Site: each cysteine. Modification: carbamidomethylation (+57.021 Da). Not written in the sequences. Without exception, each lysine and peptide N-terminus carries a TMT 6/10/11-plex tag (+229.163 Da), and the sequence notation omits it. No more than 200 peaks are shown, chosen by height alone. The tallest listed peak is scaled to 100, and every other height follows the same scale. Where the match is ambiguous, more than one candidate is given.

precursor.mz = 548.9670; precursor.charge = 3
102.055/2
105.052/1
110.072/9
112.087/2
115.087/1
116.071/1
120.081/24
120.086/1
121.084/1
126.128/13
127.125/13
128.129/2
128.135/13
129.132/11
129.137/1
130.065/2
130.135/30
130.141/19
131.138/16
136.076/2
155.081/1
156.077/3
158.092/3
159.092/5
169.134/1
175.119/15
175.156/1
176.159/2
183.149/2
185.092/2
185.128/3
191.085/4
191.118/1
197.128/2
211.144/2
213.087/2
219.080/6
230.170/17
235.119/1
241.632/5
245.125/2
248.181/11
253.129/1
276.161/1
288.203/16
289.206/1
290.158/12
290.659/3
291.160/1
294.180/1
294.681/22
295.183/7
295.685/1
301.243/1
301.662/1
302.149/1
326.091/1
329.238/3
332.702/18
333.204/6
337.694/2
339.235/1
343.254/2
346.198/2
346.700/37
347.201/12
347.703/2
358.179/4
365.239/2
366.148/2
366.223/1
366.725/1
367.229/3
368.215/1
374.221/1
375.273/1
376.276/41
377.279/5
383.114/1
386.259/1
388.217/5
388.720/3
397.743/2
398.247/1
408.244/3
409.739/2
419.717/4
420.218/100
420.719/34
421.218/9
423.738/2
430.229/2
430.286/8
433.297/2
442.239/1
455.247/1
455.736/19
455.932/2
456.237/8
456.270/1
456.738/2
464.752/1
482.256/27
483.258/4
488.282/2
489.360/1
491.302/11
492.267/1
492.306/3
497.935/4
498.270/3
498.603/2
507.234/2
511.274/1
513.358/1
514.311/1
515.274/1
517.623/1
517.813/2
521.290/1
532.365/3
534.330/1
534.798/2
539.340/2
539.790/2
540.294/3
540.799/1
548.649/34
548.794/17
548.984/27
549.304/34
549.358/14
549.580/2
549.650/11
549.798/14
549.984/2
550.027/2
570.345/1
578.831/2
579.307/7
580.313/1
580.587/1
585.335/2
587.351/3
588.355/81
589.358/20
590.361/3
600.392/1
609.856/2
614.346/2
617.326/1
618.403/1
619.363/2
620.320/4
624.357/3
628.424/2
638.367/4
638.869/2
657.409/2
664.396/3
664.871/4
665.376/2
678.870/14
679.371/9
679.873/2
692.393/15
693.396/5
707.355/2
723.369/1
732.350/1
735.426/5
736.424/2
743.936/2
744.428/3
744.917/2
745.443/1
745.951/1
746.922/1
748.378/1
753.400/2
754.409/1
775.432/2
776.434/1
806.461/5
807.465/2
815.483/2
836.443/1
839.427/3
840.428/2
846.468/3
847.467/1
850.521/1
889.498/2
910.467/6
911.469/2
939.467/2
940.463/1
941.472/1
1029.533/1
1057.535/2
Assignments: 376.28 (y1 +K), 491.30 (y2 +D), 588.36 (y3 +P), 294.68 (y3++), 735.43 (y4 +F), 368.22 (y4++), 806.46 (y5 +A), 367.23 (b1 +H), 482.26 (b2 +D), 241.63 (b2++), 579.31 (b3 +P), 290.16 (b3++), 692.39 (b4 +L), 346.70 (b4++), 839.43 (b5 +M[+15.9949]), 420.22 (b5++), 910.47 (b6 +A), 455.74 (b6++), 1057.54 (b7 +F), 570.35 (y3-H2O), 889.50 (y6-CH4SO), 337.69 (b4-H2O++), 775.43 (b5-CH4SO), 846.47 (b6-CH4SO), 339.24 (a1), 664.40 (a4), 1029.53 (a7), 183.15 (int(PL-CO)), 185.09 (int(DP-CO)), 191.09 (int(M[+15.9949]A-CO)), 211.14 (int(PL)), 213.09 (int(DP)), 219.08 (int(M[+15.9949]A)), 358.18 (int(PLM[+15.9949])), 366.15 (int(M[+15.9949]AF)), 110.07 (imm H), 120.08 (imm F), 230.17 (tag ion), 126.13 (reporter), 127.13 (reporter), 128.13 (reporter), 128.14 (reporter), 129.13 (reporter), 129.14 (reporter), 130.14 (reporter), 130.14 (reporter), 131.14 (reporter), 121.08 (imm F isotope), 290.66 (b3++ isotope), 291.16 (b3++ 2nd isotope), 295.18 (y3++ isotope), 295.69 (y3++ 2nd isotope), 347.20 (b4++ isotope), 347.70 (b4++ 2nd isotope), 377.28 (y1 isotope), 420.72 (b5++ isotope), 421.22 (b5++ 2nd isotope), 456.24 (b6++ isotope), 456.74 (b6++ 2nd isotope), 483.26 (b2 isotope), 492.31 (y2 isotope), 580.31 (b3 isotope), 589.36 (y3 isotope), 590.36 (y3 2nd isotope), 693.40 (b4 isotope), 736.42 (y4 isotope), 776.43 (b5-CH4SO isotope), 807.47 (y5 isotope), 840.43 (b5 isotope), 847.47 (b6-CH4SO isotope), 911.47 (b6 isotope)
Suggested sequence: HDPLM[+15.9949]AFPDK
How sure: 99%
Not ruled out: none
PTMs: oxidation on M5
Molecular formula: C69[13C]8H119N15[15N]2O20S
Precursor error: +2.7 ppm
Matched intensity: 62%
Bond coverage: 9 of 9
Precursor neutral mass: 1643.879 Da
Residues the ladder does not order: none
Another precursor seems to contribute: LSLGGVRDEAEIR/3 at m/z 548.65, with 175.12 (y1), 288.20 (y2), 430.29 (b2), 488.28 (y4), 600.39 (b4), 617.33 (y5), 657.41 (b5), 732.35 (y6)

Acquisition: Sample source (organism): Oceanidesulfovibrio marinus. Sample details: run type: fraction series; strain: CS1; material: cells. Digestion protease: trypsin. Acquisition details: instrument Q Exactive Plus, fragmentation HCD.